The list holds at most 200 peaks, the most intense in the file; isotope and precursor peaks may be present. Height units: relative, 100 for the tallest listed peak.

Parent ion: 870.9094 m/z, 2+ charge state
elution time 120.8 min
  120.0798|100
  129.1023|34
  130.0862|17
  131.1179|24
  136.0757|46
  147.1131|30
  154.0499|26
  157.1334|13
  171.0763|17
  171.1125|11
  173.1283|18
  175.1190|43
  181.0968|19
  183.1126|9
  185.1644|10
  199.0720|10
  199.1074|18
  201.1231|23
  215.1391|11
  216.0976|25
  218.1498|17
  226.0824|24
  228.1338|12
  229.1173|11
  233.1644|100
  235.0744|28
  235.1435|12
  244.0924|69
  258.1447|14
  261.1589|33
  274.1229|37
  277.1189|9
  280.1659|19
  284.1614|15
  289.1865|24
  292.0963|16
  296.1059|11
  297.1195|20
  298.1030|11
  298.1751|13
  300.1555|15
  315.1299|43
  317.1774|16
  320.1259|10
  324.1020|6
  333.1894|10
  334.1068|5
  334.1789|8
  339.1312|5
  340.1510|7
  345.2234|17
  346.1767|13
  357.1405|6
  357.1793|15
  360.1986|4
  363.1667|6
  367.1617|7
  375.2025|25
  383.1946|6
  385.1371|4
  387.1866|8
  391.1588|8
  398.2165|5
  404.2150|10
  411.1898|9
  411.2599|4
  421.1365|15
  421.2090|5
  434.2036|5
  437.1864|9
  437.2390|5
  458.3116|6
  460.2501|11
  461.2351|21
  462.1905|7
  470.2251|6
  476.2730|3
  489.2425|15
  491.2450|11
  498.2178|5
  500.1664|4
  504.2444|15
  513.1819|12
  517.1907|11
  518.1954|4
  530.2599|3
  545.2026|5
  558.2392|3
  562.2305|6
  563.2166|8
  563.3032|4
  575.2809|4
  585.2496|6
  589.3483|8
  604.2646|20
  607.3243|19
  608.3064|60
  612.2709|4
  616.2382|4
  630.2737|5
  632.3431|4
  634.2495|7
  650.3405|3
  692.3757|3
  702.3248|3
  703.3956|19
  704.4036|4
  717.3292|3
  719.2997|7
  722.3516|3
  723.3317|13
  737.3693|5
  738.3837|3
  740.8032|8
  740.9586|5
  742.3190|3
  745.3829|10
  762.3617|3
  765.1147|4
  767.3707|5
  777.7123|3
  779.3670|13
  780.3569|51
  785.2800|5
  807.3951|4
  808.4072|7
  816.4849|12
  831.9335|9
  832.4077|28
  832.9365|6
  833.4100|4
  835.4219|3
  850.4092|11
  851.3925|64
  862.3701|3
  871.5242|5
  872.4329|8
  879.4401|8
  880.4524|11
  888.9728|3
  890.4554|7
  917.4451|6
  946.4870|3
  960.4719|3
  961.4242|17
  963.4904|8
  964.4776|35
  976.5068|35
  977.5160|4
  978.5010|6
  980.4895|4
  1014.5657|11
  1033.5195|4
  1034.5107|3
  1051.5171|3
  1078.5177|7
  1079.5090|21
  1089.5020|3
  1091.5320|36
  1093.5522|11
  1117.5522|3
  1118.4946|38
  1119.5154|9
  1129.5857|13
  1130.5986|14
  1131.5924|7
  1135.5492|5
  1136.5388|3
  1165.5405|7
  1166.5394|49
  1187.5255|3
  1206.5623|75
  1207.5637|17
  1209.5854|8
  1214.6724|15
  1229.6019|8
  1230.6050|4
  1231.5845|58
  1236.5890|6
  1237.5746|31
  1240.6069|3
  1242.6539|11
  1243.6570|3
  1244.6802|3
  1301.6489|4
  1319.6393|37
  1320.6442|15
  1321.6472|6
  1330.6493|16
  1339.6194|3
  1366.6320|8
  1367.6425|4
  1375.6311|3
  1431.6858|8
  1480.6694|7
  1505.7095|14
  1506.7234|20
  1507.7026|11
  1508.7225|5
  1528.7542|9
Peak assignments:
ion	m/z
y1 +K	147.1131
y2 +A	218.1498
y3 +A	289.1865
y4 +N(+0.98)	404.2150
y5 +G	461.2351
y6 +F	608.3064
y7 +D	723.3317
y8 +G	780.3569
y9 +A	851.3925
y10 +L	964.4776
y11 +D	1079.5090
y12 +S	1166.5394
y13 +A	1237.5746
y14 +E	1366.6320
y15 +N	1480.6694
b2 +FI	261.1589
b3 +N	375.2025
b4 +E	504.2444
b5 +A	575.2809
y1-H2O	129.1023
y1-NH3	130.0862
y2-NH3	201.1231
y4-NH3	387.1866
a2	233.1644
int. AGD	244.0924
int. NEA-H2O	297.1195
int. DLA	300.1555
int. NEA	315.1299
int. GDF	320.1259
int. INE	357.1793
immonium F	120.0798
y14 isotope	1367.6425
What it could be:
#1 FINEASDLAGDFGN(+0.98)AAK: 99%
Chemical formula: C76H113N19O28
Calculated mass: 1739.8002 Da
Error: +2.3 ppm
Bonds covered: 15 of 16
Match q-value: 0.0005
Taxon: Schistosoma mansoni
Precursor neutral mass: 1739.804 Da

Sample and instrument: Sample from Schistosoma mansoni. Sample conditions: material: male head; time: adult, 45 days after mouse infection; sex: male. The peptides come from proteins digested with trypsin.